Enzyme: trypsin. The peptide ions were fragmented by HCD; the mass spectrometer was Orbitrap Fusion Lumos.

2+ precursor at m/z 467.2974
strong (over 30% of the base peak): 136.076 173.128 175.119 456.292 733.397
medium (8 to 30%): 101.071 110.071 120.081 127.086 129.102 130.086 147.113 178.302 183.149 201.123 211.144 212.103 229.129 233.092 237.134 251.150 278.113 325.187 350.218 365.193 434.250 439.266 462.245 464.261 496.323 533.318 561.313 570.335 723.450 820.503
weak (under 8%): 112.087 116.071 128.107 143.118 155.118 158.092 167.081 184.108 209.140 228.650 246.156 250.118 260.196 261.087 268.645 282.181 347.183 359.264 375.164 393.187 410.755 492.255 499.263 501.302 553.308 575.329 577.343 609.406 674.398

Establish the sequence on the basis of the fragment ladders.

Precursor record: m/z 467.2974 | charge 2+ | neutral mass 932.580 Da.

The y ions, taken from the C-terminus, build up from water plus a proton (19.018):
y1 147.113: +128.095 = K
y2 260.196: +113.083 = L/I
y3 359.264: +99.068 = V
y4 496.323: +137.059 = H
y5 609.406: +113.083 = L/I
y6 723.450: +114.044 = N
y7 820.503: +97.053 = P
From the last y ion up to MH+: 113.08 = L/I

Take a proton (1.007) as the start and read the b series from the N-terminus:
b2 211.144: +210.137 = a gap that could be L/I + P
b3 325.187: +114.043 = N
b5 575.329: +250.142 = a gap that could be H + L/I
b6 674.398: +99.069 = V
Delta (MH+ - H2O - last b): 241.18 = a gap that could be K + L/I

The spectrum matches IPNLHVIK, whose calculated mass is 932.581 Da. The mass differences alone cannot distinguish L from I.

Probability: 99%
Annotation: H immonium = 110.071; y1-18 = 129.102; y1-17 = 130.086; y1 = 147.113; a2 = 183.149; b2 = 211.144; y2 = 260.196; b3 = 325.187; y3 = 359.264; y7^2+ = 410.755; y4 = 496.323; b5 = 575.329; y5 = 609.406; b6 = 674.398; y6 = 723.450; y7 = 820.503